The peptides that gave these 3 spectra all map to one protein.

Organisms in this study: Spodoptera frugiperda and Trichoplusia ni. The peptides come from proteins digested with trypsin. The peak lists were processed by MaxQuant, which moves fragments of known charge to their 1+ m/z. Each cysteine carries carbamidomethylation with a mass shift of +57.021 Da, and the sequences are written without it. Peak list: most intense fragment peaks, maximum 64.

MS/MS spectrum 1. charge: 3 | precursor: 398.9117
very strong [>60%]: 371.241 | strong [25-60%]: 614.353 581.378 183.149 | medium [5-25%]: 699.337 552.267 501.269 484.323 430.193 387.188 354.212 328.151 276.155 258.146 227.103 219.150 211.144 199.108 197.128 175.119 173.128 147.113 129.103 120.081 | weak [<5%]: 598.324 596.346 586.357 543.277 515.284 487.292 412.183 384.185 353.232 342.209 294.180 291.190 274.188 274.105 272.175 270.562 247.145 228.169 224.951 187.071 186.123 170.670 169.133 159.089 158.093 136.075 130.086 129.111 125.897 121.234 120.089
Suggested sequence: VKGESIPIPVR
Confidence: secure, 99%
Matched peaks:
175.119,y1
274.188,y2
371.241,y3
186.123,y3(2+)
484.323,y4
581.378,y5
291.190,y5(2+)
228.169,b2
501.269,b5
614.353,b6
158.093,y1-NH3
353.232,y3-H2O
354.212,y3-NH3
211.144,b2-NH3
199.108,b4-NH3(2+)
596.346,b6-H2O
586.357,a6
169.133,PV-CO internal
187.071,GE internal
197.128,PV internal
274.105,GES internal
387.188,GESI internal

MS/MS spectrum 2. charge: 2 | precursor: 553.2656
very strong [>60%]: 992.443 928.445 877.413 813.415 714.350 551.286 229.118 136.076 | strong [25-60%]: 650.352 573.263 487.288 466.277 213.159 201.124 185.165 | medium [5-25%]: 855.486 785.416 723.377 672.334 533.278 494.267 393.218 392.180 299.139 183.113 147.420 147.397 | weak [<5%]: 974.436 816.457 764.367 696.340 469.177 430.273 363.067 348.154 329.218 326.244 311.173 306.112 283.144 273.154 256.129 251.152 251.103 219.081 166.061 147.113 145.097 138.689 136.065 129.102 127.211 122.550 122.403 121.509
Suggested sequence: IDYYGTM[Oxidation]VK
Confidence: secure, 99%
Matched peaks:
147.113,y1
393.218,y3
494.267,y4
551.286,y5
714.350,y6
877.413,y7
992.443,y8
229.118,b2
392.180,b3
129.102,y1-H2O
329.218,y3-CH4SO
487.288,y5-CH4SO
533.278,y5-H2O
650.352,y6-CH4SO
696.340,y6-H2O
813.415,y7-CH4SO
928.445,y8-CH4SO
974.436,y8-H2O
201.124,a2
306.112,GTM[Oxidation] internal
469.177,YGTM[Oxidation] internal
136.076,imm Y

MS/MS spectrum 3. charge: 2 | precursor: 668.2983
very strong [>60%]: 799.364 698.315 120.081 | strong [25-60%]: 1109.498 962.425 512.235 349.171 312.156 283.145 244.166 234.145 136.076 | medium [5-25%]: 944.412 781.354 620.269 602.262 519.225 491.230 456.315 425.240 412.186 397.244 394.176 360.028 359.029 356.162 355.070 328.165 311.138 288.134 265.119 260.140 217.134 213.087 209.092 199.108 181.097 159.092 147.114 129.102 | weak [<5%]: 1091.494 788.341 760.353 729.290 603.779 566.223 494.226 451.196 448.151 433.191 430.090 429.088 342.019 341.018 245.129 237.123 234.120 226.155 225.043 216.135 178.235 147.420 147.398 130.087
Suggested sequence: EPFYTWYDSK
Confidence: secure, 99%
Matched peaks:
147.114,y1
234.145,y2
349.171,y3
512.235,y4
698.315,y5
799.364,y6
962.425,y7
1109.498,y8
603.779,y9(2+)
129.102,y1-H2O
130.087,y1-NH3
216.135,y2-H2O
494.226,y4-H2O
781.354,y6-H2O
944.412,y7-H2O
1091.494,y8-H2O
209.092,b2-H2O
356.162,b3-H2O
519.225,b4-H2O
620.269,b5-H2O
199.108,a2
217.134,PF-CO internal
237.123,YT-CO internal
245.129,PF internal
260.140,TW-CO internal
265.119,YT internal
283.145,FY-CO internal
288.134,TW internal
311.138,FY internal
394.176,FYT-H2O internal
412.186,FYT internal
433.191,YTW-H2O internal
451.196,YTW internal
566.223,TWYD internal
120.081,imm F
136.076,imm Y
159.092,imm W

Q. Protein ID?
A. Digestive cysteine proteinase 2 (LOC113494464, A0A7E5VJZ2, Trichoplusia ni).

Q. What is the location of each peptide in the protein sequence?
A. EPFYTWYDSK (44-53), IDYYGTMVK (59-67), VKGESIPIPVR (163-173).

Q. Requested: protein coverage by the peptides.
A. The sequence coverage is 30 of 553 residues, equal to 5%.